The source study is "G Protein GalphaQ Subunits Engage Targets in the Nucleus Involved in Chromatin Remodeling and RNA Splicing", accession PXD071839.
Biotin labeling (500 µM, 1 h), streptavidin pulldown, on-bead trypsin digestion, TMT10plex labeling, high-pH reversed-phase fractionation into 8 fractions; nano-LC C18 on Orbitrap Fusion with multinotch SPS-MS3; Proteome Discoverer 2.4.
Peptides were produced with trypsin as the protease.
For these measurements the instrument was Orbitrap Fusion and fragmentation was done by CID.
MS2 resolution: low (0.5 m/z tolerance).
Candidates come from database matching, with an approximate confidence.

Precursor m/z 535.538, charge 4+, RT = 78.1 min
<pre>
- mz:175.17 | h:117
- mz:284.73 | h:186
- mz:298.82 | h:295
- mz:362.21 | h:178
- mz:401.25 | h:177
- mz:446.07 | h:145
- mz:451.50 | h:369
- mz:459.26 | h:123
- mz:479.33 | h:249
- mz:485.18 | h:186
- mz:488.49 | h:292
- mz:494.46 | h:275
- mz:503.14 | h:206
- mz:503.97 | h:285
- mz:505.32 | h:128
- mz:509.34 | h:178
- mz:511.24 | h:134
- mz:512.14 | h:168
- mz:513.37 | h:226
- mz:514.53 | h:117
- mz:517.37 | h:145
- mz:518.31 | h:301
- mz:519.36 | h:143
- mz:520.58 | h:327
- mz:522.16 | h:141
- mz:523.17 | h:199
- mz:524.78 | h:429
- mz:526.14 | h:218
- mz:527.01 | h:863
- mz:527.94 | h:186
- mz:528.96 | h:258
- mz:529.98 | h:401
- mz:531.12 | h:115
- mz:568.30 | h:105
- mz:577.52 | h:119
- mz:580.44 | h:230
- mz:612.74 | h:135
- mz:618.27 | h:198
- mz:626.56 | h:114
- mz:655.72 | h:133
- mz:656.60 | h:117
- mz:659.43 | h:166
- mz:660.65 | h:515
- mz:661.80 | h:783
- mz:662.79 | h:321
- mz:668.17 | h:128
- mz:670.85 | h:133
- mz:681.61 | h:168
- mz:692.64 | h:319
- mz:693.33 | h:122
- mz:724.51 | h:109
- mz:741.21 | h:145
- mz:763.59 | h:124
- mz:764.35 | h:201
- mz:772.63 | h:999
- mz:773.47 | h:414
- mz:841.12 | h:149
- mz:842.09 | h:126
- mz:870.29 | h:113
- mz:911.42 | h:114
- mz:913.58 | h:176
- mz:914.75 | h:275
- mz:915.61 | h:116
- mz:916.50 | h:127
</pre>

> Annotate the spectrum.
175.17 = y1 | 401.25 = y3 | 659.43 = y5 | 692.64 = y11^2 | 772.63 = y12^2 | 841.12 = y13^2 | 362.21 = b1 | 459.26 = b2 | 298.82 = b3^2 | 626.56 = b8^2 | 741.21 = b10^2 | 568.30 = a3

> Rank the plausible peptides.
[TMTpro]-GPHC[Carbamidomethyl]ERPLTQEELLR
Reliability: 99%

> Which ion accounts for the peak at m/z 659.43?
The signal at m/z 659.43 corresponds to y5, namely the last 5 residues (EELLR), charge 1+.

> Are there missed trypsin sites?
None were missed.